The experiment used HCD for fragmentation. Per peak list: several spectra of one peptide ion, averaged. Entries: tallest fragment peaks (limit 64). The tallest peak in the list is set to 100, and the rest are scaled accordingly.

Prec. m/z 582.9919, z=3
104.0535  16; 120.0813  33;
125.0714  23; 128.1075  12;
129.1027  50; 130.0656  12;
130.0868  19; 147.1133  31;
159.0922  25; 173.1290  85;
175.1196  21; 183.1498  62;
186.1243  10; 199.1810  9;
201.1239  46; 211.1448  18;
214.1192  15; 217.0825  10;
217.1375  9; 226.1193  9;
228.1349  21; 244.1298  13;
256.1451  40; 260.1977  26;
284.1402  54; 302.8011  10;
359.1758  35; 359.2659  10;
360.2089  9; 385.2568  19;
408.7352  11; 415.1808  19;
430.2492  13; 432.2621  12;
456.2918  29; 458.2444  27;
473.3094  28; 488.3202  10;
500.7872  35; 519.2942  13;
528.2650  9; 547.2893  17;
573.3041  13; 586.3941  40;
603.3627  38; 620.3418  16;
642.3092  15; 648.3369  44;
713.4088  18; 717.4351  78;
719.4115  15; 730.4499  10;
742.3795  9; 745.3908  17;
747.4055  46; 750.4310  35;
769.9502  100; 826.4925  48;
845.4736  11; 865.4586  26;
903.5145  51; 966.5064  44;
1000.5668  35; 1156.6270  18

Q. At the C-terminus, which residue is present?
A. Lysine (K).

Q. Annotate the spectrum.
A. y1 +K 147.1133, y2 +I 260.1977, y3 +V 359.2659, y4 +N 473.3094, y5 +I 586.3941, y6 +M 717.4351, y7 +W 903.5145, y8 +P 1000.5668, y8++ 500.7872, b2 +VT 201.1239, b6 648.3369, b7 +V 747.4055, y1-H2O 129.1027, y1-NH3 130.0868, b5-H2O 573.3041, a2 173.1290, a6 620.3418, a7 719.4115, int(NV-CO) 186.1243, int(NV) 214.1192, int(TD) 217.0825, int(IN) 228.1349, int(DK) 244.1298, int(PW-CO) 256.1451, int(PW) 284.1402, int(MIN) 359.1758, int(PWM) 415.1808, int(KFGV) 432.2621, int(MINV) 458.2444, int(PWMI) 528.2650, int(PWMIN) 642.3092, imm. M 104.0535, imm. F 120.0813, imm. W 159.0922

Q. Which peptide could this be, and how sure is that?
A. VTDKFGVPWMINVIK (secure)